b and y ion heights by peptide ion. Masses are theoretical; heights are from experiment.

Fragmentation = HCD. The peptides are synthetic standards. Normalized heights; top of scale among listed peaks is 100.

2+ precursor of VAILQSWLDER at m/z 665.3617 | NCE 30
productMz: 171.11 rel_int: 100 id: b2
productMz: 284.20 rel_int: 36 id: b3
productMz: 304.16 rel_int: 5 id: y2
productMz: 419.19 rel_int: 2 id: y3
productMz: 523.77 rel_int: 7 id: y8++
productMz: 532.27 rel_int: 61 id: y4
productMz: 580.31 rel_int: 7 id: y9++
productMz: 718.35 rel_int: 4 id: y5
productMz: 805.38 rel_int: 7 id: y6
productMz: 1046.53 rel_int: 70 id: y8
productMz: 1159.61 rel_int: 27 id: y9
productMz: 1230.65 rel_int: 16 id: y10

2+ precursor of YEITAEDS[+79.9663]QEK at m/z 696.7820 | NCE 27
productMz: 147.11 rel_int: 4 id: y1
productMz: 293.11 rel_int: 100 id: b2
productMz: 406.20 rel_int: 12 id: b3
productMz: 507.24 rel_int: 7 id: b4
productMz: 550.73 rel_int: 7 id: y9++
productMz: 571.21 rel_int: 5 id: y4
productMz: 815.28 rel_int: 10 id: y6
productMz: 886.32 rel_int: 28 id: y7
productMz: 987.37 rel_int: 53 id: y8
productMz: 1100.45 rel_int: 39 id: y9

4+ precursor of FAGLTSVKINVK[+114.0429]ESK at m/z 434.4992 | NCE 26
productMz: 147.11 rel_int: 12 id: y1
productMz: 219.11 rel_int: 39 id: b2
productMz: 234.14 rel_int: 23 id: y2
productMz: 276.13 rel_int: 17 id: b3
productMz: 303.17 rel_int: 2 id: y4++
productMz: 352.70 rel_int: 3 id: y5++
productMz: 363.19 rel_int: 21 id: y3
productMz: 415.91 rel_int: 3 id: y10+++
productMz: 449.59 rel_int: 9 id: y11+++
productMz: 458.27 rel_int: 4 id: b12+++
productMz: 459.28 rel_int: 1 id: b9++
productMz: 466.26 rel_int: 1 id: y7++
productMz: 487.29 rel_int: 6 id: y12+++
productMz: 490.27 rel_int: 3 id: b5
productMz: 501.28 rel_int: 3 id: b13+++
productMz: 506.29 rel_int: 6 id: y13+++
productMz: 516.30 rel_int: 5 id: b10++
productMz: 529.97 rel_int: 4 id: y14+++
productMz: 530.31 rel_int: 27 id: y8++
productMz: 565.83 rel_int: 3 id: b11++
productMz: 577.30 rel_int: 2 id: b6
productMz: 579.85 rel_int: 22 id: y9++
productMz: 605.33 rel_int: 23 id: y4
productMz: 623.36 rel_int: 62 id: y10++
productMz: 673.89 rel_int: 100 id: y11++
productMz: 676.37 rel_int: 1 id: b7
productMz: 704.39 rel_int: 4 id: y5
productMz: 730.43 rel_int: 18 id: y12++
productMz: 758.94 rel_int: 7 id: y13++
productMz: 818.44 rel_int: 6 id: y6
productMz: 931.52 rel_int: 6 id: y7
productMz: 1031.59 rel_int: 2 id: b10
productMz: 1059.62 rel_int: 2 id: y8

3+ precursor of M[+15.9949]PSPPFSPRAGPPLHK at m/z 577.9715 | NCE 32
productMz: 147.11 rel_int: 8 id: y1
productMz: 245.10 rel_int: 35 id: b2
productMz: 284.17 rel_int: 12 id: y2
productMz: 332.13 rel_int: 10 id: b3
productMz: 486.79 rel_int: 4 id: y9++
productMz: 530.31 rel_int: 9 id: y10++
productMz: 571.28 rel_int: 4 id: b11++
productMz: 603.84 rel_int: 12 id: y11++
productMz: 652.37 rel_int: 60 id: y12++
productMz: 700.89 rel_int: 100 id: y13++
productMz: 724.87 rel_int: 2 id: b14++
productMz: 744.41 rel_int: 27 id: y14++
productMz: 792.94 rel_int: 13 id: y15++
productMz: 972.57 rel_int: 2 id: y9
productMz: 1059.61 rel_int: 2 id: y10
productMz: 1303.73 rel_int: 8 id: y12

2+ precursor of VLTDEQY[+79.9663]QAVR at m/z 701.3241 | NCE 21
productMz: 175.12 rel_int: 13 id: y1
productMz: 213.16 rel_int: 25 id: b2
productMz: 274.19 rel_int: 7 id: y2
productMz: 314.21 rel_int: 12 id: b3
productMz: 345.22 rel_int: 7 id: y3
productMz: 429.23 rel_int: 7 id: b4
productMz: 473.28 rel_int: 7 id: y4
productMz: 487.21 rel_int: 3 id: y7++
productMz: 544.72 rel_int: 4 id: y8++
productMz: 558.28 rel_int: 7 id: b5
productMz: 595.25 rel_int: 100 id: y9++
productMz: 651.79 rel_int: 21 id: y10++
productMz: 686.34 rel_int: 7 id: b6
productMz: 716.31 rel_int: 18 id: y5
productMz: 844.37 rel_int: 14 id: y6
productMz: 929.37 rel_int: 4 id: b7
productMz: 973.41 rel_int: 9 id: y7
productMz: 1057.42 rel_int: 3 id: b8
productMz: 1088.44 rel_int: 21 id: y8
productMz: 1128.46 rel_int: 4 id: b9
productMz: 1189.49 rel_int: 37 id: y9
productMz: 1227.53 rel_int: 8 id: b10

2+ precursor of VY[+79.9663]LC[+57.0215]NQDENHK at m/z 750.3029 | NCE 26
productMz: 147.11 rel_int: 9 id: y1
productMz: 284.17 rel_int: 9 id: y2
productMz: 343.11 rel_int: 100 id: b2
productMz: 398.21 rel_int: 8 id: y3
productMz: 456.19 rel_int: 45 id: b3
productMz: 522.71 rel_int: 4 id: y8++
productMz: 527.26 rel_int: 13 id: y4
productMz: 579.25 rel_int: 42 id: y9++
productMz: 616.22 rel_int: 18 id: b4
productMz: 642.28 rel_int: 21 id: y5
productMz: 677.25 rel_int: 4 id: b10++
productMz: 700.77 rel_int: 38 id: y10++
productMz: 730.26 rel_int: 5 id: b5
productMz: 770.34 rel_int: 10 id: y6
productMz: 858.32 rel_int: 8 id: b6
productMz: 884.39 rel_int: 38 id: y7
productMz: 1044.42 rel_int: 53 id: y8
productMz: 1157.50 rel_int: 64 id: y9
productMz: 1353.49 rel_int: 4 id: b10

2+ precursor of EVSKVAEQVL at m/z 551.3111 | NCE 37
productMz: 132.10 rel_int: 100 id: y1
productMz: 229.12 rel_int: 25 id: b2
productMz: 231.17 rel_int: 38 id: y2
productMz: 543.31 rel_int: 30 id: b5
productMz: 614.35 rel_int: 23 id: b6
productMz: 743.39 rel_int: 52 id: b7
productMz: 871.45 rel_int: 42 id: b8
productMz: 873.50 rel_int: 10 id: y8
productMz: 972.57 rel_int: 11 id: y9

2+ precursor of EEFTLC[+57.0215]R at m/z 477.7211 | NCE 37
productMz: 175.12 rel_int: 38 id: y1
productMz: 259.09 rel_int: 15 id: b2
productMz: 335.15 rel_int: 63 id: y2
productMz: 413.20 rel_int: 1 id: y6++
productMz: 448.23 rel_int: 73 id: y3
productMz: 549.28 rel_int: 100 id: y4
productMz: 696.35 rel_int: 72 id: y5
productMz: 825.39 rel_int: 5 id: y6

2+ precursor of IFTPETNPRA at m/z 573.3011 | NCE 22
productMz: 261.16 rel_int: 46 id: b2
productMz: 343.21 rel_int: 4 id: y3
productMz: 362.21 rel_int: 48 id: b3
productMz: 392.70 rel_int: 37 id: y7++
productMz: 443.22 rel_int: 67 id: y8++
productMz: 457.25 rel_int: 1 id: y4
productMz: 516.76 rel_int: 5 id: y9++
productMz: 528.78 rel_int: 1 id: b9++
productMz: 558.30 rel_int: 4 id: y5
productMz: 687.34 rel_int: 4 id: y6
productMz: 784.39 rel_int: 100 id: y7
productMz: 885.44 rel_int: 51 id: y8
productMz: 1032.51 rel_int: 4 id: y9

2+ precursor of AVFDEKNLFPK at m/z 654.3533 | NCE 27
productMz: 147.11 rel_int: 5 id: y1
productMz: 171.11 rel_int: 24 id: b2
productMz: 244.17 rel_int: 85 id: y2
productMz: 318.18 rel_int: 3 id: b3
productMz: 391.23 rel_int: 12 id: y3
productMz: 433.21 rel_int: 4 id: b4
productMz: 438.25 rel_int: 6 id: y7++
productMz: 495.77 rel_int: 9 id: y8++
productMz: 504.32 rel_int: 3 id: y4
productMz: 562.25 rel_int: 5 id: b5
productMz: 569.30 rel_int: 100 id: y9++
productMz: 618.36 rel_int: 8 id: y5
productMz: 618.83 rel_int: 15 id: y10++
productMz: 690.35 rel_int: 3 id: b6
productMz: 746.46 rel_int: 10 id: y6
productMz: 804.39 rel_int: 4 id: b7
productMz: 875.50 rel_int: 12 id: y7
productMz: 917.47 rel_int: 11 id: b8
productMz: 990.53 rel_int: 24 id: y8
productMz: 1064.54 rel_int: 28 id: b9
productMz: 1137.59 rel_int: 38 id: y9

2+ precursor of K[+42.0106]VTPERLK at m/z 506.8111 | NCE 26
productMz: 147.11 rel_int: 5 id: y1
productMz: 260.20 rel_int: 1 id: y2
productMz: 270.18 rel_int: 36 id: b2
productMz: 321.70 rel_int: 1 id: y5++
productMz: 371.23 rel_int: 31 id: b3
productMz: 372.22 rel_int: 10 id: y6++
productMz: 377.22 rel_int: 3 id: b6++
productMz: 416.30 rel_int: 4 id: y3
productMz: 433.76 rel_int: 3 id: b7++
productMz: 545.34 rel_int: 1 id: y4
productMz: 597.32 rel_int: 3 id: b5
productMz: 642.39 rel_int: 57 id: y5
productMz: 743.44 rel_int: 100 id: y6
productMz: 753.43 rel_int: 2 id: b6
productMz: 842.51 rel_int: 10 id: y7
productMz: 866.51 rel_int: 5 id: b7